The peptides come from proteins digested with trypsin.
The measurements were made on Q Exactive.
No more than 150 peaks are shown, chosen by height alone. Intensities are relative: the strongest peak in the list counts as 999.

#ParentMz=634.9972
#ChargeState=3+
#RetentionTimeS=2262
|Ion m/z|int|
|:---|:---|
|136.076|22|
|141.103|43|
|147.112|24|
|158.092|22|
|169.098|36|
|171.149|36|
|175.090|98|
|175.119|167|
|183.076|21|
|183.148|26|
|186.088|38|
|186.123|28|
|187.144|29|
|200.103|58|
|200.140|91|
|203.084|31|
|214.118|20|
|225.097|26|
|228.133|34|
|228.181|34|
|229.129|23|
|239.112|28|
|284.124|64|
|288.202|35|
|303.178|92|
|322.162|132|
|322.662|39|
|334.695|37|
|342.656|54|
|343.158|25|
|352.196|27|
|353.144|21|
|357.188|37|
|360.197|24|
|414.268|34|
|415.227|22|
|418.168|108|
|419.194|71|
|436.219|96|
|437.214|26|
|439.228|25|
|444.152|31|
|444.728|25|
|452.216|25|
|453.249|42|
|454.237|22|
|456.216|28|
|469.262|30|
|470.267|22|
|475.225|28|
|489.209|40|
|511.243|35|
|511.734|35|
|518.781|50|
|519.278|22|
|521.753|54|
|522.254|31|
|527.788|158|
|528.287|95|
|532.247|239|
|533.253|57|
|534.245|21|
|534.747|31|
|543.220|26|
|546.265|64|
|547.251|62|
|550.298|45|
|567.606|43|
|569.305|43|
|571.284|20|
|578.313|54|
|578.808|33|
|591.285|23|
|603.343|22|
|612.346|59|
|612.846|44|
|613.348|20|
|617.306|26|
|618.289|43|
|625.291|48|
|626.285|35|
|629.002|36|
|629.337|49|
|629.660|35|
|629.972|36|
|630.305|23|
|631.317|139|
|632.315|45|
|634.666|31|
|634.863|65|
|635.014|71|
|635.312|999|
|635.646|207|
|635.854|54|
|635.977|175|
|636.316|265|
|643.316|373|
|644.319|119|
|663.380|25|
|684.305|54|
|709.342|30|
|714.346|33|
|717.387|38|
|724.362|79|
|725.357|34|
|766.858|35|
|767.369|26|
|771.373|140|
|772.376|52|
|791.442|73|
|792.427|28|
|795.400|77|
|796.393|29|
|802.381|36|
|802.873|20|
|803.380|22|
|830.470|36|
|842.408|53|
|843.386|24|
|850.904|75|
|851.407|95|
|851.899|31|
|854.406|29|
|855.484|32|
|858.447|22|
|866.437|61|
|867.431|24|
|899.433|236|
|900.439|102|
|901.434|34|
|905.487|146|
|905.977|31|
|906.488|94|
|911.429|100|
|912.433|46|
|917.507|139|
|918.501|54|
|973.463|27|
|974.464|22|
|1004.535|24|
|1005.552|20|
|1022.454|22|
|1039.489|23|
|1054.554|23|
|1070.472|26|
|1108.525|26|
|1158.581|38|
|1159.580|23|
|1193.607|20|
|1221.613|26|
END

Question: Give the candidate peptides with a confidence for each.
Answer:
1. ILHGELQNVGAGAPGENAR, 99%

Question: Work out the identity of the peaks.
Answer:
y1-NH3	158.092
y1	175.119
int. GAG	186.088
int. AGA	200.103
int. VGA	228.133
y2-NH3	229.129
int. PGE	284.124
y6^2+	322.162
y6^2+ isotope	322.662
y3	360.197
int. LHGE	437.214
b8-NH3^2+	444.728
b8^2+	453.249
y5	546.265
b5	550.298
y6-NH3	626.285
precursor-H2O^3+	629.002
precursor-H2O^3+ isotope	629.337
y6	643.316
y6 isotope	644.319
b6	663.380
y7	714.346
y8	771.373
y8 isotope	772.376
b7	791.442
y9	842.408
y10	899.433
y10 isotope	900.439
y10 2nd isotope	901.434
b8	905.487
b8 isotope	906.488
b9	1004.535

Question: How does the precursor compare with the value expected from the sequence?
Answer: The calculated m/z equals 634.9975; accordingly, the error equals -0.5 ppm.